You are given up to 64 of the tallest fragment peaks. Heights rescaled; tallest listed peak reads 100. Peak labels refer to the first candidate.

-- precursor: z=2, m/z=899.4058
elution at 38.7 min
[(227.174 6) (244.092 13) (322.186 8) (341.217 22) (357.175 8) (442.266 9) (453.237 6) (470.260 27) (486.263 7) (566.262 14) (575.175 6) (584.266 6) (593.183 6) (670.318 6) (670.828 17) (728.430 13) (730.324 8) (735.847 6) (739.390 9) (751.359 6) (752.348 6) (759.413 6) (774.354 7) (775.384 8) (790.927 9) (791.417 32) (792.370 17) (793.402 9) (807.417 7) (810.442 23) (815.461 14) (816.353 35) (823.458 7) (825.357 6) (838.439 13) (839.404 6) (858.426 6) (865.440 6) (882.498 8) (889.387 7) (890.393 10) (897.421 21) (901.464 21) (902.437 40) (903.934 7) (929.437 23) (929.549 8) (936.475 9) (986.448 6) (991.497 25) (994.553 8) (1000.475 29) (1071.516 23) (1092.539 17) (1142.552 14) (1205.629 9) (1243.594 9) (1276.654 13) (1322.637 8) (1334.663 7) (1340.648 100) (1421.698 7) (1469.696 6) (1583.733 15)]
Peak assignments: 322.186 is y2, 991.497 is y9, 1092.539 is y10, 1205.629 is y11, 1334.663 is y12, 1421.698 is y13, 593.183 is b5, 575.175 is b5-H2O, 890.393 is p-H2O^2
Possible peptides:
  NM[+15.9949]DSELTGQNAEAVFR	probable, 90%
Modified residues: oxidation on M2 | Formula: C73H116N22O29S | Intensity explained: 11% | Precursor neutral mass: 1796.797 Da | Order taken from the database: N1-D3, G8-V14, F15-R16

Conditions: Sampled organism(s): Arabidopsis thaliana. Sample conditions: extract: IgG bead affinity purification, in-gel tryptic digest. Proteins were digested with trypsin. Instrument for these spectra: maXis.